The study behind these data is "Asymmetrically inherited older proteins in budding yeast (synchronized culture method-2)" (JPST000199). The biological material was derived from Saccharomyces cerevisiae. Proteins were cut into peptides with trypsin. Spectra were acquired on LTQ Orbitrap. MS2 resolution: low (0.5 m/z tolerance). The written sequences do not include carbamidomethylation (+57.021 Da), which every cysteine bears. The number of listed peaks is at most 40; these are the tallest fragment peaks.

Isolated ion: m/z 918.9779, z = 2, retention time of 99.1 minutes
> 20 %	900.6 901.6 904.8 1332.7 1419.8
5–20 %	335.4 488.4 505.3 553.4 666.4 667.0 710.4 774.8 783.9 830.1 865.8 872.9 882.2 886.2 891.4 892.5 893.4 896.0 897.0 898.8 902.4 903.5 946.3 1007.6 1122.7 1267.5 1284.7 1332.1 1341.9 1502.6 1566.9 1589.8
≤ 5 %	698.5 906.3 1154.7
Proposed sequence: GNVFSPIDNNIIFASTK
Probability correct: 0.99
Other contenders: none
Theoretical neutral mass: 1835.9418 Da; Explained intensity: 57%; Bond coverage: 9 of 16; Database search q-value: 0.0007; Species: Saccharomyces cerevisiae
Assigned peaks: 335.4 [y3] | 553.4 [y5] | 666.4 [y6] | 1007.6 [y9] | 1122.7 [y10] | 1332.7 [y12] | 667.0 [y12^2] | 1419.8 [y13] | 710.4 [y13^2] | 1566.9 [y14] | 783.9 [y14^2] | 505.3 [b5] | 1284.7 [b12] | 1589.8 [b15] | 488.4 [b5-17] | 698.5 [b7-17] | 1154.7 [b11-17]